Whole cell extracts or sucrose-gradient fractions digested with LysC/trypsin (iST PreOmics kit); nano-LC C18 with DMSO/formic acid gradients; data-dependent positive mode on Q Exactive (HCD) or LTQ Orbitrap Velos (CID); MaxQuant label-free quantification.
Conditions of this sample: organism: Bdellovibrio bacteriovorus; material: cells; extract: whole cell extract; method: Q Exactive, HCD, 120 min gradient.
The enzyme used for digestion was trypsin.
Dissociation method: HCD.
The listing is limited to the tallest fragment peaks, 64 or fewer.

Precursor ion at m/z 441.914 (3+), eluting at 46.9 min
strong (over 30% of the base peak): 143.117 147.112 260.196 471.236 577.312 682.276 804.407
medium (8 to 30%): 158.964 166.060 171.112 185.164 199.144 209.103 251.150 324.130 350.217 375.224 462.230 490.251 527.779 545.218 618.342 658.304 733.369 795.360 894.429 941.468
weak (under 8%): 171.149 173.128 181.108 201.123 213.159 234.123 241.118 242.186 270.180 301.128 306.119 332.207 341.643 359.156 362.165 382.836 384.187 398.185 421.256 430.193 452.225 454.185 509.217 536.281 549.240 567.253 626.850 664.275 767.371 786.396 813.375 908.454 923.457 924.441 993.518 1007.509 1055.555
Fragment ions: 147.112 = y(1) | 260.196 = y(2) | 375.224 = y(3) | 490.251 = y(4) | 618.342 = y(5) | 733.369 = y(6) | 804.407 = y(7) | 941.468 = y(8) | 471.236 = y(8)^2 | 527.779 = y(9)^2 | 577.312 = y(10)^2 | 626.850 = y(11)^2 | 171.112 = b(2) | 270.180 = b(3) | 786.396 = y(7)-H2O | 923.457 = y(8)-H2O | 924.441 = y(8)-NH3 | 462.230 = y(8)-H2O^2 | 143.117 = a(2) | 242.186 = a(3) | 171.149 = internal VV-CO | 181.108 = internal HA-CO | 185.164 = internal VI-CO | 199.144 = internal VV | 209.103 = internal HA | 213.159 = internal VI | 251.150 = internal IH | 324.130 = internal HAD | 350.217 = internal VIH | 359.156 = internal DKD | 421.256 = internal VIHA | 430.193 = internal ADKD | 452.225 = internal HADK
Possible identities: {"AVVIHADKDDLK": "99%"}
Modified residues: none
Monoisotopic mass: 1322.7194 Da
Explained intensity: 75%
Bond coverage: 11 of 11
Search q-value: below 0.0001
Taxon: Bdellovibrio bacteriovorus
Measured neutral mass: 1322.720 Da
Order taken from the database: none